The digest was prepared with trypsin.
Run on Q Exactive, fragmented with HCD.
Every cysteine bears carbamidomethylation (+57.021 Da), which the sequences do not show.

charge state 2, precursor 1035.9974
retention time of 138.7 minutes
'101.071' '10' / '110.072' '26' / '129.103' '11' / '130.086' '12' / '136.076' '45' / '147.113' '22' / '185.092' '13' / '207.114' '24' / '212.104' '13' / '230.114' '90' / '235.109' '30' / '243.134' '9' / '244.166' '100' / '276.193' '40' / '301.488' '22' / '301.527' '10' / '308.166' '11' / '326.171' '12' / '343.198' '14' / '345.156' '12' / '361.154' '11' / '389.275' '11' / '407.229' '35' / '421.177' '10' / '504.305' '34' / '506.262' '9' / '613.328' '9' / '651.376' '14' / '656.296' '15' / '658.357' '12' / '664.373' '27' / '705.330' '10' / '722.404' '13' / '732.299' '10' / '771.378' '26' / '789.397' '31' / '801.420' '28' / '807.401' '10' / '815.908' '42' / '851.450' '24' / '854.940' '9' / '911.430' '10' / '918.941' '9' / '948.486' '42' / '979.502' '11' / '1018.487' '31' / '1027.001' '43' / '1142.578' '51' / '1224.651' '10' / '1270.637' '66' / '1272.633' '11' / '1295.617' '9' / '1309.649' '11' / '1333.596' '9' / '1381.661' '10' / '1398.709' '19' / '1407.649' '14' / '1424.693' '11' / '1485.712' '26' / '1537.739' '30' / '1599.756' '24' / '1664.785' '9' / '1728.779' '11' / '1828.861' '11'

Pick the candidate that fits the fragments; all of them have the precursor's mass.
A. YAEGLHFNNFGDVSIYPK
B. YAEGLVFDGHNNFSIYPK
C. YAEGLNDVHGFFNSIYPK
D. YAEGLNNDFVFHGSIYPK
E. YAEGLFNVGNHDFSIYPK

Best fit: D

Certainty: firm
Interpreted peaks:
| m/z | ion |
|---|---|
| 147.113 | y1 |
| 244.166 | y2 |
| 407.229 | y3 |
| 664.373 | y6 |
| 801.420 | y7 |
| 948.486 | y8 |
| 1309.649 | y11 |
| 1537.739 | y13 |
| 918.941 | y16++ |
| 235.109 | b2 |
| 421.177 | b4 |
| 1407.649 | b12 |
| 1664.785 | b15 |
| 129.103 | y1-H2O |
| 130.086 | y1-NH3 |
| 207.114 | a2 |
| 1027.001 | prec-H2O++ |
| 110.072 | immonium H |
| 136.076 | immonium Y |